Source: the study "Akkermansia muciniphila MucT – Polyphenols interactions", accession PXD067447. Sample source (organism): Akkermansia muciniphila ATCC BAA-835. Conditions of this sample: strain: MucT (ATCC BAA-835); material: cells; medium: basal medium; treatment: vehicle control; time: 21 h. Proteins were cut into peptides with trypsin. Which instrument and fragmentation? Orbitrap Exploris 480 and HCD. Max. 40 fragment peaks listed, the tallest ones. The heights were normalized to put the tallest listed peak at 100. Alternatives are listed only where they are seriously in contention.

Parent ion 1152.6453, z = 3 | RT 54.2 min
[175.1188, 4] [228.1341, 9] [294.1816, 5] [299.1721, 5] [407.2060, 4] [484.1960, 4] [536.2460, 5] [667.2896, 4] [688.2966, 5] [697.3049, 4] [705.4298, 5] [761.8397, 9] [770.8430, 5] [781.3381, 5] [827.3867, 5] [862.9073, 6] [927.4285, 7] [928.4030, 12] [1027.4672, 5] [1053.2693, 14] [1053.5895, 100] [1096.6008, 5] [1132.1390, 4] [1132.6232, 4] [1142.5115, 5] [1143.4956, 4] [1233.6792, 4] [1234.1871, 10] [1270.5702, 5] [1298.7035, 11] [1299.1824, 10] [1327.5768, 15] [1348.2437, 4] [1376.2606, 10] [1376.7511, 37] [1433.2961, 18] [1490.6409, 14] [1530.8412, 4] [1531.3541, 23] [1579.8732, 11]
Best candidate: LNAPPVLGVEGFAALASQSPLPVVAIGGLDAERAR
Probability: 0.60
Other candidates: something unlisted, probability 0.40
Observed mass: 3454.914 Da
What each peak is:
  1234.19 y25^2 isotope
  228.13 b2
  705.43 b7
  299.17 b3
  1530.84 y31^2
  175.12 y1
  1233.68 y25^2
Probable co-eluting peptide: MHTNPPSDVGNAATFIAEIYGQDVFNMETMR, charge 3, m/z 1152.86; its peaks: y3 407.21, b4 484.20, y4 536.25, y5 667.29, y6 781.34, y7 928.40, y8 1027.47, y11 1327.58, y12 1490.64